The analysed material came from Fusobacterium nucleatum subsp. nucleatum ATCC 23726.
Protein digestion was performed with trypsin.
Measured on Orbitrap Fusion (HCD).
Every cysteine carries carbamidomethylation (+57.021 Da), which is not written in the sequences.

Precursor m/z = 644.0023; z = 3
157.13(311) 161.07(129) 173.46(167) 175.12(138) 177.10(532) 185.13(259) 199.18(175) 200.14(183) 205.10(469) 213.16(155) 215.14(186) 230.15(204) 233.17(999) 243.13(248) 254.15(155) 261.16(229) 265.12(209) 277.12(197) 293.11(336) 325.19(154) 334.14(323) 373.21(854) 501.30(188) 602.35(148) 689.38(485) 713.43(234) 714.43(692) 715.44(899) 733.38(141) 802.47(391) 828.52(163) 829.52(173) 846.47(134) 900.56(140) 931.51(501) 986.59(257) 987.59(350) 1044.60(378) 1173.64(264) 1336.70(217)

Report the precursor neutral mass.
Neutral mass = 3 × (m/z − 1.00728) = 1928.985 Da.

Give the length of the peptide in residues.
Its length is 16 residues.

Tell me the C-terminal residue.
K, lysine.

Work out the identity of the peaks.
[(373.21, "y3"), (501.30, "y4"), (602.35, "y5"), (689.38, "y6"), (802.47, "y7"), (931.51, "y8"), (1044.60, "y9"), (1173.64, "y10"), (1336.70, "y11"), (733.38, "y12^2+"), (261.16, "b2"), (233.17, "a2"), (334.14, "GFE internal")]

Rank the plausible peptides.
LFGFEYEIELSTKPEK, very strong, 99%

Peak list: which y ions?
y3, y4, y5, y6, y7, y8, y9, y10, y11 and y12.